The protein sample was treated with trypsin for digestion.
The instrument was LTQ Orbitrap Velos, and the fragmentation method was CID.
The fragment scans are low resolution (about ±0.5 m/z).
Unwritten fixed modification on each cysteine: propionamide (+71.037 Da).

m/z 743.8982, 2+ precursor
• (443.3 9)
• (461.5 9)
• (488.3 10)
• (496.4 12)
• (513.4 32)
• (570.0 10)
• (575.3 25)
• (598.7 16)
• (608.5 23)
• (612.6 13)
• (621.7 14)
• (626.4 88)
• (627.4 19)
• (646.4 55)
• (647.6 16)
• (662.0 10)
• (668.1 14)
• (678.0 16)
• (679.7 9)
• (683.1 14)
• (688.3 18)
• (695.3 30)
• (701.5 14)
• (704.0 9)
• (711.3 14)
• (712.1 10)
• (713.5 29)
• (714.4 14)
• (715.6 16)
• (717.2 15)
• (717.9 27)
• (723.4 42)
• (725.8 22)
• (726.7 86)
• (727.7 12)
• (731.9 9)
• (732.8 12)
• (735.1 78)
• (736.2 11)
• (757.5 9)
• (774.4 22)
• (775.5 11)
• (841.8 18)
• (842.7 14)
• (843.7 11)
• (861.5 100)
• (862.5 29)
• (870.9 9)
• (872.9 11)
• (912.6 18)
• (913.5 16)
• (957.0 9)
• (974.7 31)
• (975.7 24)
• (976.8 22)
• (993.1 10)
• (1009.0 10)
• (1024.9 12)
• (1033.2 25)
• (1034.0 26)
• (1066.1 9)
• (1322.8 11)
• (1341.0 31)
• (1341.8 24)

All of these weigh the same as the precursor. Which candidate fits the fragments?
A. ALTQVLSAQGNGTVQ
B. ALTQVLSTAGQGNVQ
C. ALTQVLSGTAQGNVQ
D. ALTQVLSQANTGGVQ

Choice D (ALTQVLSQANTGGVQ).

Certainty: 99%
Peak labels: y9 at 861.5, b6 at 626.4, precursor-H2O^2 at 735.1, y7 at 646.4, b5 at 513.4, y10 at 974.7, y9 isotope at 862.5, b7 at 713.5, y6 at 575.3, y10 isotope at 975.7, b6-H2O at 608.5, y8 at 774.4, b6 isotope at 627.4, b9 at 912.6, b7 isotope at 714.4, b5-NH3 at 496.4, y8 isotope at 775.5, b14-H2O at 1322.8